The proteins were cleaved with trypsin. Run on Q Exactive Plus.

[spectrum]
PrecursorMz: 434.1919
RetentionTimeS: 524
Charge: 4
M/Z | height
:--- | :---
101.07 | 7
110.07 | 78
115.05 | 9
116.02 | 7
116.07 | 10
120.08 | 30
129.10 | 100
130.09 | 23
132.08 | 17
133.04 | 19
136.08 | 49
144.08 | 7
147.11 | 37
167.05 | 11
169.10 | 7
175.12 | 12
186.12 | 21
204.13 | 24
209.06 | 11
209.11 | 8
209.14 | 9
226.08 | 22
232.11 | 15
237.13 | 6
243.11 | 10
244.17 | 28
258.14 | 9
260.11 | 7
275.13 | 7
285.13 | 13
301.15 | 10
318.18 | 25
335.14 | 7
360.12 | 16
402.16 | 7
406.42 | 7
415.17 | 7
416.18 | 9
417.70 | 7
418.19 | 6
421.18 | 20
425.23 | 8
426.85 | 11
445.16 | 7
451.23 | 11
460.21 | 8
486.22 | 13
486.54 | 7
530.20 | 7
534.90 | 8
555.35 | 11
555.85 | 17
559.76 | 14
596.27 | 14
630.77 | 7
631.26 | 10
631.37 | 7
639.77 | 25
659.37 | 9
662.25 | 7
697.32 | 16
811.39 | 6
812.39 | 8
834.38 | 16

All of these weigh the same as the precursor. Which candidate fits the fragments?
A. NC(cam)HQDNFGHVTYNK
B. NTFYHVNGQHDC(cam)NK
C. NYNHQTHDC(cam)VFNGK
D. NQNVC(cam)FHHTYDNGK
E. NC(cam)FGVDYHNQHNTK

NQNVC(cam)FHHTYDNGK, listed as D. Matched b and y ions by option: 1 for A, 1 for B, 4 for C, 12 for D and 1 for E.

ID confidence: almost certain, 99%
Peak labels:
y1-H2O 129.10
H immonium 110.07
Y immonium 136.08
y1 147.11
F immonium 120.08
y3 318.18
y10++ 639.77
y2 204.13
y1-NH3 130.09
b2-NH3 226.08
y2-H2O 186.12
C(cam) immonium 133.04
y6 697.32
y7 834.38
int(VC(cam)-CO) 232.11
y9++ 559.76
y5 596.27
y8++ 486.22
int(FH) 285.13
y10+++ 426.85
b2 243.11
y10-NH3++ 631.26
y3-NH3 301.15
y4-NH3 416.18
y7++ 417.70
int(C(cam)FH) 445.16
Q immonium 101.07
y10-H2O++ 630.77
int(HH) 275.13
int(VC(cam)) 260.11